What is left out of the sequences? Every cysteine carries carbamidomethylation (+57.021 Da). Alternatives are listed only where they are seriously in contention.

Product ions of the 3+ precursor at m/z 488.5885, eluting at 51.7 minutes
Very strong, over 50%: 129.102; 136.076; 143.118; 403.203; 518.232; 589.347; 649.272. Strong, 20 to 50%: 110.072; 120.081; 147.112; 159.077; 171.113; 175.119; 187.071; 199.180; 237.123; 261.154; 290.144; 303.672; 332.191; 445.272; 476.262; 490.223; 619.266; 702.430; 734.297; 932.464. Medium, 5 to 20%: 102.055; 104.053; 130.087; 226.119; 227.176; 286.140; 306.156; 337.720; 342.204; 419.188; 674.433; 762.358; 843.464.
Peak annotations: 143.118: a(2); 136.076: imm Y; 129.102: y(1)-H2O; 332.191: y(3); 171.113: b(2); 261.154: y(2); 147.112: y(1); 445.272: y(4); 286.140: b(3); 843.464: y(8); 130.087: y(1)-NH3
Leading candidate: GLDATYNGNIIANK
Confidence: almost certain, 99%
Modified residues: none; Formula: C63H102N18O22; Calculated monoisotopic mass: 1462.7416 Da; Matched intensity: 32%; Backbone bonds with an ion: 7 of 13; Protein match: Adhesin (IGS65_004350, A0AAX1K4J4); Protein's organism: Streptococcus mutans; Neutral mass: 1462.744 Da; Order not shown by the fragments: G1-L2, A4-Y6, N7-I10
Probably mixed in: IIDASDIDEAEDR/3 at m/z 487.89, with 175.119: y(1); 227.176: b(2); 290.144: y(2); 419.188: y(3); 490.223: y(4); 619.266: y(5); 734.297: y(6)

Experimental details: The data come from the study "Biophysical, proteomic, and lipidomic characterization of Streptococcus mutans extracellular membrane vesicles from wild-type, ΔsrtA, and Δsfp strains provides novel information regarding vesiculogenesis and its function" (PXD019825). Sample species: Streptococcus mutans serotype C. Proteolysis: trypsin. What were the spectra measured on? Q Exactive HF.